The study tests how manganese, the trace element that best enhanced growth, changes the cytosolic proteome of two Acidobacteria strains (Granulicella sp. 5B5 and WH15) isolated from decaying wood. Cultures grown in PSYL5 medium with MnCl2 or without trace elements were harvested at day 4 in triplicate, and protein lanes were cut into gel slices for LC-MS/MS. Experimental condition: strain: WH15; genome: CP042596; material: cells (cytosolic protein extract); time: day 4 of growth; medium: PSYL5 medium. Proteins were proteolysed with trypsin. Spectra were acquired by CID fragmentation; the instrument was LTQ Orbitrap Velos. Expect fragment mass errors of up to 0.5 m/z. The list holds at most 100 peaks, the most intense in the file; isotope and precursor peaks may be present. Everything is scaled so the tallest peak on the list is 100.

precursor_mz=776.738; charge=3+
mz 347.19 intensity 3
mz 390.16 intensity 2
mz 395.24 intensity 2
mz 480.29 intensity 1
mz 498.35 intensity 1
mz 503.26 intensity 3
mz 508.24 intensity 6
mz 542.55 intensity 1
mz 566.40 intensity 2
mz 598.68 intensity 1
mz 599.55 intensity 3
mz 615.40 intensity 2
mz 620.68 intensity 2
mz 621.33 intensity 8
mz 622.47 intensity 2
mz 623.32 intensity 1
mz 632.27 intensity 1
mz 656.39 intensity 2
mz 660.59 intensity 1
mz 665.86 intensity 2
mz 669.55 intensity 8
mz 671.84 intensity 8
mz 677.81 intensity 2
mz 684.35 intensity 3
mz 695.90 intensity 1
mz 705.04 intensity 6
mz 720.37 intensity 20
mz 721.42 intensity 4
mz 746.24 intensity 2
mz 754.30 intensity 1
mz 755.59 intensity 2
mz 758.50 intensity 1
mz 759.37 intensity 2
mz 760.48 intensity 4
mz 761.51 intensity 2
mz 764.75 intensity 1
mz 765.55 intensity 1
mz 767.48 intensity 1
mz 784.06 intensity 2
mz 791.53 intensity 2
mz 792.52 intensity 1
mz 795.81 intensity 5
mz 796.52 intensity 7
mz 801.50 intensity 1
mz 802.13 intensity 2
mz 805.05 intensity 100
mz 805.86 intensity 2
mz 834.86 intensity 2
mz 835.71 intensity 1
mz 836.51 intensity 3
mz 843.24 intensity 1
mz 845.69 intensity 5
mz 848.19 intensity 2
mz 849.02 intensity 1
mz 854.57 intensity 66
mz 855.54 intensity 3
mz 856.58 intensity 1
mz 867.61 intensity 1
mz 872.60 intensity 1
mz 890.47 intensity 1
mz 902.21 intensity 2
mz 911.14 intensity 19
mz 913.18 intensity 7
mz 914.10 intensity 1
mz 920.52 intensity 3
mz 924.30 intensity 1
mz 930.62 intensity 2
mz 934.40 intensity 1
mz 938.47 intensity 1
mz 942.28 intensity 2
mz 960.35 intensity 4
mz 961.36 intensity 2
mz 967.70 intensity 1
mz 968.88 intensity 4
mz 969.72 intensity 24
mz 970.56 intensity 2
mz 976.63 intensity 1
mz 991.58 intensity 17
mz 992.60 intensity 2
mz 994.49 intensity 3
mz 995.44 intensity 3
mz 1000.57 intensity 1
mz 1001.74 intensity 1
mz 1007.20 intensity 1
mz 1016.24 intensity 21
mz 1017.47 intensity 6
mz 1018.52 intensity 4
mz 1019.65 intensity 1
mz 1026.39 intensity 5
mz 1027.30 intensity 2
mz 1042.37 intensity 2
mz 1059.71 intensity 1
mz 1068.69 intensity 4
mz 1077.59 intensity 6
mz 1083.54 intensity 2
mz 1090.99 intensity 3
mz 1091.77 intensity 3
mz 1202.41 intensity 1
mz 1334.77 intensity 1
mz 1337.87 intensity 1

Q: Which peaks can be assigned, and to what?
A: y3 (347.19), b4 (395.24), y5 (503.26), b5 (508.24), b6 (621.33), b6 M+1 (622.47), y13++ (669.55), y14++ (705.04), b7 (720.37), b7 M+1 (721.42), b8 (791.53), b8 M+1 (792.52), y16++ (805.05), y8 (836.51), y17++ (854.57), y18++ (911.14), b9 (920.52), b10 or b20++ (991.58), y10 (994.49), y20++ (1016.24), b22++ (1077.59)

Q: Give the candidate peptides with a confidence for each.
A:
* [-17.0265]-QSVPLLVAEAPFVGTGM[+15.9949]EGVTAR: confident, 99%

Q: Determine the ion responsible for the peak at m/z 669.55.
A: Assignment for m/z 669.55: y13++, i.e. the last 13 residues (PFVGTGMEGVTAR), charge 2+.

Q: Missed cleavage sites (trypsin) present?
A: It has none.

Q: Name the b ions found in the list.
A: b4, b5, b6, b7, b8, b9 and b22.